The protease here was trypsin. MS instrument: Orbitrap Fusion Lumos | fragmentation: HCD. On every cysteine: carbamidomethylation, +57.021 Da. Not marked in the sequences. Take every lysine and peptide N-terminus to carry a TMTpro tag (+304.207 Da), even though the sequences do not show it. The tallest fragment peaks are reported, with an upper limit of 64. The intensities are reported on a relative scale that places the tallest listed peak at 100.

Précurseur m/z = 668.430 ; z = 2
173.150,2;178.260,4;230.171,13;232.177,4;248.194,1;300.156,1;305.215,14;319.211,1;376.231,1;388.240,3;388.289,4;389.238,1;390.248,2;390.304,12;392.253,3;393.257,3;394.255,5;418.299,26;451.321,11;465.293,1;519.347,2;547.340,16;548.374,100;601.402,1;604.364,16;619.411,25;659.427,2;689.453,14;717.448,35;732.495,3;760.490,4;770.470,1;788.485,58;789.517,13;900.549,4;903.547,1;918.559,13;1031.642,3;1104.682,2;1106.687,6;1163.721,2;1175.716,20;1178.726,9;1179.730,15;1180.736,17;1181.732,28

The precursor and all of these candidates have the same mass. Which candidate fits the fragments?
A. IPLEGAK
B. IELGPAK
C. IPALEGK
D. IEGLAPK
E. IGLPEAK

Answer: D
The number of matched b and y ions is 3 for A, 7 for B, 3 for C, 11 for D and 3 for E.

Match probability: 0.99
Identified fragments:
mz,ion
300.156,internal EGL
305.215,tag ion
390.304,a1
418.299,b1
451.321,y1
519.347,a2
547.340,b2
548.374,y2
601.402,y3-H2O
604.364,b3
619.411,y3
659.427,prec-H2O²⁺
689.453,a4
717.448,b4
732.495,y4
760.490,a5
770.470,b5-H2O
788.485,b5
789.517,y5
900.549,y6-H2O
918.559,y6